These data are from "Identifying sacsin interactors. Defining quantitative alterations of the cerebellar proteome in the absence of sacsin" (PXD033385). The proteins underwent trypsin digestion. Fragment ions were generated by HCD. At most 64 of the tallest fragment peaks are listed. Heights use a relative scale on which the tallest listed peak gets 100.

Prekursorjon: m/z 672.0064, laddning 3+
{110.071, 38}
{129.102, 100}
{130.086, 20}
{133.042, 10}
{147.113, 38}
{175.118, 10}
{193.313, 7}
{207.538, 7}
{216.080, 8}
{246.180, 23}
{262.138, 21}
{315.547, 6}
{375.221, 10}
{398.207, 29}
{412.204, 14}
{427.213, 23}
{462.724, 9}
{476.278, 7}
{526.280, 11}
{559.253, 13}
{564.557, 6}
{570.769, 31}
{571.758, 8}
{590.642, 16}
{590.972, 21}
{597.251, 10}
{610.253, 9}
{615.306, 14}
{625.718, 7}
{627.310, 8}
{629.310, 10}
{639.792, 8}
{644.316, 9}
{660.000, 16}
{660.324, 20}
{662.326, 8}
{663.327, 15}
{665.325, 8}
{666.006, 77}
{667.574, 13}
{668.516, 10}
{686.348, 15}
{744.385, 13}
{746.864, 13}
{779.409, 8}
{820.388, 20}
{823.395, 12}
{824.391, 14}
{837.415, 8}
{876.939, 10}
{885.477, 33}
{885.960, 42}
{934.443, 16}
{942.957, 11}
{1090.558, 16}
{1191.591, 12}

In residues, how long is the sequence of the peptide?
Length: 17 residues.

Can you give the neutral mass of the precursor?
Neutral mass = 3 × (m/z − 1.00728) = 2012.997 Da.

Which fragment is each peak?
  147.11 y(1) +K
  262.14 y(2) +D
  375.22 y(3) +I
  1090.56 y(9)
  1191.59 y(10) +T
  615.31 b(5)
  686.35 b(6) +A
  823.40 b(7) +H
  412.20 b(7)(2+)
  462.72 b(8)(2+) +T
  570.77 b(10)(2+) +TD
  627.31 b(11)(2+) +L
  820.39 b(14)(2+) +KEE
  876.94 b(15)(2+) +I
  934.44 b(16)(2+) +D
  129.10 y(1)-H2O
  130.09 y(1)-NH3
  744.39 y(6)-NH3
  746.86 b(13)-H2O(2+)
  666.01 precursor-H2O(3+)
  110.07 imm. H

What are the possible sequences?
LSREEAHTTDLKEEIDK (0.99)